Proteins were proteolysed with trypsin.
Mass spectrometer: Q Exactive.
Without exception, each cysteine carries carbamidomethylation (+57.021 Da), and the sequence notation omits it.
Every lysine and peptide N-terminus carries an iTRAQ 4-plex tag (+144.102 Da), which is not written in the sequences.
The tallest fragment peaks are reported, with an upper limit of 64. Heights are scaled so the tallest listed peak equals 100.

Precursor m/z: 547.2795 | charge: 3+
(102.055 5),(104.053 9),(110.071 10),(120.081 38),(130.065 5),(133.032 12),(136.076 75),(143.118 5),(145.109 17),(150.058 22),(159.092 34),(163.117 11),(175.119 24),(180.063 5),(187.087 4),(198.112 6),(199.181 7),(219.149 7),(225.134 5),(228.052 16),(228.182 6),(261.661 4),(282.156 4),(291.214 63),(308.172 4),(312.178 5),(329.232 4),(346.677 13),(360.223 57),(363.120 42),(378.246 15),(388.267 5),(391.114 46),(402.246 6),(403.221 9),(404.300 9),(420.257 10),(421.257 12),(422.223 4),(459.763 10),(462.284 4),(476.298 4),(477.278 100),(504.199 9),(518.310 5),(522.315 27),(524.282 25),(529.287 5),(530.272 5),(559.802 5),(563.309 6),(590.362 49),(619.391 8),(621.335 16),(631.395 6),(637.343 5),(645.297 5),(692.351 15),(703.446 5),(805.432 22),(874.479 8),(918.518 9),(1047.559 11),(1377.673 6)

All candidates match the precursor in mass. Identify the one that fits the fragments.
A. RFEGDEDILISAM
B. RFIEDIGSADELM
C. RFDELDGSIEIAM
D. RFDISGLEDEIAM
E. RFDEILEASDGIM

Candidate E. Counting the matched b and y ions gives 1 for A, 6 for B, 7 for C, 3 for D and 13 for E.

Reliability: fairly confident, 90%
Labelled peaks: imm. E at 102.055, imm. M at 104.053, imm. F at 120.081, whole tag at 145.109, y1 at 150.058, b3++ at 282.156, b4++ at 346.677, b5++ at 403.221, b6++ at 459.763, b7++ at 524.282, b8++ at 559.802, b3 at 563.309, b4 at 692.351, b5 at 805.432, b6 at 918.518, b7 at 1047.559, b11 at 1377.673